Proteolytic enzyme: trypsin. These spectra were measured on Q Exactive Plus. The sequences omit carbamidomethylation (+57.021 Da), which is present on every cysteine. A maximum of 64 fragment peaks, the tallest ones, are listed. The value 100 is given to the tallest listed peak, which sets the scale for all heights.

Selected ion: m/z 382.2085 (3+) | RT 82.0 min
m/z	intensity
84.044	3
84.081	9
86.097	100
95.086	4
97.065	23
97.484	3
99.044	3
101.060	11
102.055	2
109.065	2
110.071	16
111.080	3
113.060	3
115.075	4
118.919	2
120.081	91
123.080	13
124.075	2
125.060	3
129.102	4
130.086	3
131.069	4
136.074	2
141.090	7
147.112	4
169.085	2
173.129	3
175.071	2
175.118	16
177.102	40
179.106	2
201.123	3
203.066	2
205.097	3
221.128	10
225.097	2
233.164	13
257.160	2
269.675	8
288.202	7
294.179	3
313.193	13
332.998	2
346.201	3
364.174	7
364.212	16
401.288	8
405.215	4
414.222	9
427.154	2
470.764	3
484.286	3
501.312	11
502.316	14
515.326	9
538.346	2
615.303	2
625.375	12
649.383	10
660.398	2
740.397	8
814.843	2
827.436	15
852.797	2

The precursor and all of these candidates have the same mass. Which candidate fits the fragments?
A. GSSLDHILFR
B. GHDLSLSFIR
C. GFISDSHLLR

C, namely GFISDSHLLR.

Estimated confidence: 0.99
Matched peaks:
175.118  y1
288.202  y2
401.288  y3
538.346  y4
269.675  y4²⁺
625.375  y5
313.193  y5²⁺
740.397  y6
827.436  y7
414.222  y7²⁺
470.764  y8²⁺
205.097  b2
405.215  b4
177.102  a2
173.129  internal-IS-CO
175.071  internal-SD-CO
201.123  internal-IS
203.066  internal-SD
225.097  internal-SH
427.154  internal-SDSH
86.097  Imm-L/I
110.071  Imm-H
120.081  Imm-F